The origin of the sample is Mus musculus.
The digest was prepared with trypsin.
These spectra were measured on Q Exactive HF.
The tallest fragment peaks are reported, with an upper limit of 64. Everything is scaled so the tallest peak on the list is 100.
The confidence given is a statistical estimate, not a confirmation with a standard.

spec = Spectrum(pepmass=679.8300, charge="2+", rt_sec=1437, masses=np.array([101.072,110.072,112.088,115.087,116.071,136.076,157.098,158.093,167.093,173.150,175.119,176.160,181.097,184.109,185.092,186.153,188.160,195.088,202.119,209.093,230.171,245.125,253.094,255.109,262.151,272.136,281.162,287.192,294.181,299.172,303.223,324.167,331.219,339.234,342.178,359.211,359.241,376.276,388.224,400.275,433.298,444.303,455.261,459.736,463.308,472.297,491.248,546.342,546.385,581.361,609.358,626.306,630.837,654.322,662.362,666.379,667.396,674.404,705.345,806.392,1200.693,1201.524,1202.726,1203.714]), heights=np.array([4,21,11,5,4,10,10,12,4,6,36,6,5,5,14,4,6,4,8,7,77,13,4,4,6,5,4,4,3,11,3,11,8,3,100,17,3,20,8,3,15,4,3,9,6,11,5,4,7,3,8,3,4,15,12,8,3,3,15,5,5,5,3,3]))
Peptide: [TMT6plex]-TC[Carbamidomethyl]VDTYTNR
P(correct): 0.90
Competing matches: none close
Mass error: -3.3 ppm
Cleavages seen: 5 of 8
Observed mass: 1357.645 Da
Residues the ladder does not order: V3-D4, Y6-N8
Fragment ions: R-NH3 immonium 112.088; Y immonium 136.076; y1-NH3 158.093; y1 175.119; cleaved tag 230.171; y2-NH3 272.136; a1 303.223; b1 331.219; b2 491.248; y5 654.322; b4 705.345; b5 806.392